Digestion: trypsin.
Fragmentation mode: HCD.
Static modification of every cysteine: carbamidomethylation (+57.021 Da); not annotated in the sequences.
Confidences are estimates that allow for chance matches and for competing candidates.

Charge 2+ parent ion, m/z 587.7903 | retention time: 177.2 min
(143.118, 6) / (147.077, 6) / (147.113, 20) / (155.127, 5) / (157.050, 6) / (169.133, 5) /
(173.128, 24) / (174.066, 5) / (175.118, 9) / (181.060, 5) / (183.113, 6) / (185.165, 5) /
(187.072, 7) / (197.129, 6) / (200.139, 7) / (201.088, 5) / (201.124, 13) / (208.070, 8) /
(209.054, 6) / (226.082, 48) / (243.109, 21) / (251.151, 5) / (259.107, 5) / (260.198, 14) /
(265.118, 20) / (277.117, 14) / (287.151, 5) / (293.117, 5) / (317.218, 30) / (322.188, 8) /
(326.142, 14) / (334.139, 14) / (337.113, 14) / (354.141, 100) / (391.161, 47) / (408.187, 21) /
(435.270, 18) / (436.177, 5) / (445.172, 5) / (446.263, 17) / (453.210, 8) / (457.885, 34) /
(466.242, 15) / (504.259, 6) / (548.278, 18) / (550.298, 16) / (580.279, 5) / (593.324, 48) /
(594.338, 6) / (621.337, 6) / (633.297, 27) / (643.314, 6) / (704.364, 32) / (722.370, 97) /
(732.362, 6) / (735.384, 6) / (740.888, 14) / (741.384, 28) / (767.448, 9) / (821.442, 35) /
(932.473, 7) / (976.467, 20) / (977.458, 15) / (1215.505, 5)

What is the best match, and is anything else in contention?
* (pyro)-QNQVEFEGLK 0.99

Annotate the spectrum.
354.14	b3
722.37	y6
226.08	b2
593.32	y5
821.44	y7
704.36	y6-H2O
317.22	y3
243.11	internal-NQ
147.11	y1
446.26	y4
466.24	y8-H2O^2+
334.14	internal-FEG
337.11	b3-NH3
260.20	y2
277.12	internal-EF
326.14	a3
208.07	b2-H2O
453.21	b4
187.07	internal-EG
932.47	y8-NH3
209.05	b2-NH3
259.11	internal-EF-H2O
436.18	b4-NH3

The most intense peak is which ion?
The ion observed at m/z 354.141 is b3. It represents the first 3 residues (QNQ), charge 1+.

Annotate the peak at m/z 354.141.
The ion at m/z 354.141 is b3, corresponding to the first 3 residues (QNQ), charge 1+.